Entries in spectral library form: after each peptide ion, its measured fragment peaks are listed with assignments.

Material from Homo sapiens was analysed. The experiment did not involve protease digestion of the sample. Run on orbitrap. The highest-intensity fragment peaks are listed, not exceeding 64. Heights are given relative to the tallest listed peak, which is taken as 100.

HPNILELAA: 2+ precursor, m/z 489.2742
110.071 19 imm(H)
120.081 20
126.055 4
129.102 32
132.102 3
136.076 10
143.118 5
146.060 6
157.134 6 LA-CO internal
159.092 13
159.113 6
161.092 36 y2
167.081 4
171.076 5
173.129 5
175.119 9
185.128 7 LA internal
187.108 7
188.071 24
189.087 10
201.124 3
203.081 5
205.097 6
212.103 18 PN internal
213.124 7
217.083 9
217.134 4
228.135 4 NI internal
234.135 13
235.119 39 b2
243.134 7 LE internal
259.122 5
260.198 6
265.164 9
270.146 4
275.139 4
275.209 5
288.169 4 b5 2+
310.177 5
325.187 17 PNI internal
331.151 37 b3-H2O
349.162 6 b3
410.277 3
416.240 4
418.995 6
434.250 5 a4
437.237 6
438.272 9 PNIL internal
444.235 8 b4-H2O
462.246 39 b4
539.319 4
547.335 7 a5
557.319 11 b5-H2O
567.312 14 PNILE internal
575.329 22 b5
658.368 8
676.379 14 a6
680.401 4 PNILEL internal
686.362 76 b6-H2O
704.373 100 b6
771.452 14
789.462 22 a7
799.448 13 b7-H2O
817.458 18 b7
Match probability: 0.99

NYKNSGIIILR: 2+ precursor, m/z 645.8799
110.072 24
120.081 20
129.102 65
136.076 32 imm(Y)
140.107 10
146.060 5
152.107 5
155.082 4
159.113 12
170.118 50
173.092 5
173.128 3
175.119 22 y1
184.074 12
187.108 4
188.071 5
191.082 4
201.087 4
201.124 3
205.098 4
209.093 3
213.088 3
223.144 3
227.176 5 II internal
229.166 5
231.098 4
233.093 8
235.119 3
245.129 3
250.119 33 a2
258.146 4 SGI internal
259.093 4
288.204 5 y2
292.166 4 YK internal
302.151 6
307.170 4
317.176 4
319.169 23
329.195 7
337.179 12
371.229 3 SGII internal
372.189 3 NSGI internal
389.182 4 b3-NH3
401.288 6 y3
415.210 4
442.295 12
451.230 4
460.307 24
478.317 11
485.272 4
514.373 8 y4
593.852 5
627.370 3
627.456 4 y5
684.478 20 y6
692.305 3
771.511 43 y7
867.540 4 y8-H2O
868.526 15 y8-NH3
885.553 100 y8
896.523 3
996.625 5 y9-NH3
1013.649 46 y9
1179.424 7
Match probability: 0.99

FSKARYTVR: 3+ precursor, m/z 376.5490
110.071 2
112.087 2 imm(R-NH3)
115.087 2
116.071 1
120.081 87 imm(F)
120.966 2
129.102 21
136.076 1 imm(Y)
155.118 1
157.108 1 y1-H2O
158.092 3 y1-NH3
162.091 3
164.008 3
175.119 15 y1
207.113 5 a2
216.134 2 SK internal
227.033 1
235.094 5
279.133 1
327.526 1 y8 3+
333.071 8
334.206 1
346.216 1
385.225 1
389.732 2
430.241 1
441.767 3
475.780 2
478.270 1
481.779 3 y8-H2O 2+
538.298 7 y4
677.373 3 y5-NH3
691.425 1
694.398 2 y5
707.383 2
723.414 1
748.410 16 y6-NH3
753.273 2
765.436 15 y6
778.455 6
806.452 4
824.464 2
876.504 9 y7-NH3
893.531 25 y7
919.510 1
936.537 4
945.526 2
963.536 17 y8-NH3
980.563 100 y8
990.548 1
1111.632 4
Match probability: 0.99

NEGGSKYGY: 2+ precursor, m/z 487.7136
70.066 26
72.082 62
74.061 33
83.675 10
83.682 21
83.688 17
84.045 18 imm(E-H2O)
84.081 31 imm(K-NH3)
86.097 43
87.045 10
87.056 39 a1
102.055 49 imm(E)
110.072 17
129.103 100
130.087 31
130.742 22
130.751 30
130.764 20
136.076 83 imm(Y)
157.097 33
159.113 9
173.129 9
175.072 43
175.108 41
182.081 61 y1
186.123 10
198.124 9
199.071 34
203.103 34
205.100 27
216.098 79 a2
216.135 21
226.083 34 b2-H2O
233.095 20
235.119 26
239.102 17 y2
244.093 31 b2
253.118 22
312.166 10
334.187 20
347.206 10
365.703 12
417.594 10
435.686 10
436.219 9 GSKY internal
460.231 23
469.202 9
470.259 13
470.686 9
475.230 9
493.240 26
519.302 20
523.025 9
530.260 13 y4
579.287 10
586.298 14
590.341 12
622.329 15
669.423 16
676.340 17
726.275 12
731.334 57 y7
771.415 14
871.936 9
Match probability: 0.98

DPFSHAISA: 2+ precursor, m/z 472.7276
110.071 28 imm(H)
111.044 6
116.071 20
120.081 55 imm(F)
125.071 7
129.102 19
133.086 11
136.076 7
141.102 7
143.118 6
155.070 6
159.076 9 y2-H2O
167.082 6
169.097 8
173.081 6
177.087 52 y2
181.109 6
185.092 49 a2
201.123 5
203.081 11
209.104 14
213.087 15 b2
213.123 100
217.134 15
225.098 20
226.119 19
227.035 5
245.129 11
261.155 9
270.632 11
275.109 6
278.125 5
292.627 9 b5 2+
295.140 7
313.151 10
313.177 9
322.187 5 HAI internal
324.130 9
325.118 6
341.218 6
354.156 10 FSH-H2O internal
366.178 12
372.166 18 FSH internal
381.225 8
384.188 7
409.219 7 SHAI internal
443.203 21 FSHA internal
453.209 5
469.219 10 PFSH internal
507.198 5
512.262 11
528.291 8
538.240 6
540.257 28 PFSHA internal
556.251 13 a5
566.237 16 b5-H2O
584.245 23 b5
591.263 30
600.277 11
627.286 9 a6
637.273 6 b6-H2O
655.283 42 b6
740.372 16
745.367 8
Match probability: 0.95

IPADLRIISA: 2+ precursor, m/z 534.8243
110.070 23
111.044 3
116.071 2
120.081 24
129.102 16
136.076 15
141.102 23 PA-CO internal
159.092 5
166.086 4
169.097 11 PA internal
173.092 7
173.129 5 IS-CO internal
175.119 5
177.087 14 y2
183.149 10 a2
184.073 5
188.071 4
191.103 5
199.181 5
201.087 6
201.123 6 IS internal
203.081 4
211.144 8 b2
226.155 7
227.027 2
233.129 3
253.166 6
265.164 10
267.109 3
284.125 7 PAD internal
319.703 3
333.209 3
366.250 2
368.194 3
390.242 7 b7 2+
433.758 4
439.229 2
553.310 23 PADLR internal
559.356 8 y5
575.266 3
583.392 3
601.403 5
611.388 3
617.364 2
638.399 4 a6
654.429 6 y6-H2O
666.393 41 b6
672.440 88 y6
682.426 3
698.420 3
702.430 2
751.485 18 a7
769.456 6 y7-H2O
779.476 14 b7
787.467 66 y7
801.499 4
843.456 6
848.502 3
858.504 100 y8
866.508 3
955.557 98 y9
1047.534 3
1069.561 3
1071.559 6
Match probability: 0.99